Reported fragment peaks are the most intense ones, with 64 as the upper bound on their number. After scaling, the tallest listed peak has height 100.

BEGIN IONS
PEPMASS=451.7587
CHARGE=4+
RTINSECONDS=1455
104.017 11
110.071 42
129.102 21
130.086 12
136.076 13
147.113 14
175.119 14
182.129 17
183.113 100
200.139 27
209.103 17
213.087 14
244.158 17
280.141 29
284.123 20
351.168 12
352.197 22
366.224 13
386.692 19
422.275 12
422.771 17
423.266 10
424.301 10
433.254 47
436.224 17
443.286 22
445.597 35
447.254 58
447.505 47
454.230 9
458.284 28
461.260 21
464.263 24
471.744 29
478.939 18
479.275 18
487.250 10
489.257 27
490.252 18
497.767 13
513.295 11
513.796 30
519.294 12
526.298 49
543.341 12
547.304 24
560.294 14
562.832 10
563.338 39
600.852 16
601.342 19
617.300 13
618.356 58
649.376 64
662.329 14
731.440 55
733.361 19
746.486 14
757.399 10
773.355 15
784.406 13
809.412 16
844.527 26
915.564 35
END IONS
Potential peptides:
1. QVAAHPDAVALIVRSEK: secure, 99%
Modified residues: none; Theoretical neutral mass: 1803.0003 Da; Mass error: +3.0 ppm; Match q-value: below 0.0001; Taxon: Akkermansia muciniphila; Stretches of unproven order: Q1-V2, A8-V9, R14-E16
Fragment annotation: 649.376 (y12(2+)), 618.356 (y5), 447.254 (p-H2O(4+)), 731.440 (y6), 526.298 (y15(3+)), 447.505 (p-NH3(4+)), 433.254 (y12(3+)), 110.071 (immonium H), 915.564 (y8), 471.744 (b10-H2O(2+)), 280.141 (internal-AAH), 458.284 (y8(2+)), 200.139 (a2), 489.257 (b5-H2O), 844.527 (y7), 352.197 (b4-H2O), 129.102 (y1-H2O), 284.123 (internal-PDA), 386.692 (b8-H2O(2+)), 479.275 (y13(3+)+i), 478.939 (y13(3+)), 209.103 (internal-AH), 436.224 (b9-H2O(2+)), 422.771 (y7(2+)), 600.852 (y11(2+)), 773.355 (b8-NH3), 147.113 (y1), 213.087 (internal-PD), 366.224 (y6(2+)), 130.086 (y1-NH3), 351.168 (b7-H2O(2+)), 543.341 (y10(2+)), 519.294 (y4), 454.230 (internal-PDAVA)

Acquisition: The sample was obtained from Akkermansia muciniphila ATCC BAA-835. Cell pellets lysed by sonication in Tris buffer, proteins reduced, alkylated and trypsin digested; peptides analysed by nanoLC-MS/MS on an nLC1000 with an Orbitrap Exploris 480. The sample: strain: MucT (ATCC BAA-835); material: cells; medium: basal medium; treatment: vehicle control; time: 12 h. Protein digestion was performed with trypsin. How were the spectra acquired? On Orbitrap Exploris 480, using HCD.